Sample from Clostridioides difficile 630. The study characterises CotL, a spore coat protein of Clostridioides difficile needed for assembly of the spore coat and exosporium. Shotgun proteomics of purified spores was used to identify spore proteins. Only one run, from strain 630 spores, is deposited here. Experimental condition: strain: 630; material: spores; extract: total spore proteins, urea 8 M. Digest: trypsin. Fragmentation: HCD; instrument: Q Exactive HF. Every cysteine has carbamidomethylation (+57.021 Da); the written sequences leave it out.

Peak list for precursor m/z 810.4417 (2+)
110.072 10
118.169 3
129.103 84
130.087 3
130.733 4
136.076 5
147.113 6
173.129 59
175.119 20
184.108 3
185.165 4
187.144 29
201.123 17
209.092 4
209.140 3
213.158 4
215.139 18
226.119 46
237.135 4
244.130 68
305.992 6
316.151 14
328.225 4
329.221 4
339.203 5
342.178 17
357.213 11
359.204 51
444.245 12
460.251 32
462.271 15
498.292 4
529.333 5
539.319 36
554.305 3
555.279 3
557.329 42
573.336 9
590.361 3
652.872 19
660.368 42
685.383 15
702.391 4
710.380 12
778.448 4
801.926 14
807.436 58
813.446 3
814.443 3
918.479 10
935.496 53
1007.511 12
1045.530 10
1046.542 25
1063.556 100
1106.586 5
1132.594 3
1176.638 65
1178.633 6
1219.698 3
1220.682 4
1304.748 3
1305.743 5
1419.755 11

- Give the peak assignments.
  173.129	a2
175.119	y1
187.144	int IT-CO
201.123	b2
215.139	int IT
244.130	int DK
316.151	b3
342.178	y3-NH3
357.213	int IDK
359.204	y3
444.245	b4
460.251	y4
529.333	a5
539.319	b5-H2O
557.329	b5
573.336	y5
652.872	y11++
660.368	y6
685.383	b6
710.380	y12++
801.926	p-NH3++
807.436	y7
813.446	b7
814.443	b7 M+1
935.496	y8
1063.556	y9
1176.638	y10
1419.755	y12

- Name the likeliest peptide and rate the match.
  SIDKLQQFSITPSR (0.99)

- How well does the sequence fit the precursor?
  The calculated m/z is 810.4412, so the error is +0.6 ppm.

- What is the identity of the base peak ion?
  mz=1063.556; ion=y9; description=the last 9 residues (QQFSITPSR), charge 1+

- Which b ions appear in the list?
  b2, b3, b4, b5, b6 and b7.

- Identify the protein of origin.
  Transcription-repair-coupling factor (mfd, Q181A0), residues 214 to 227.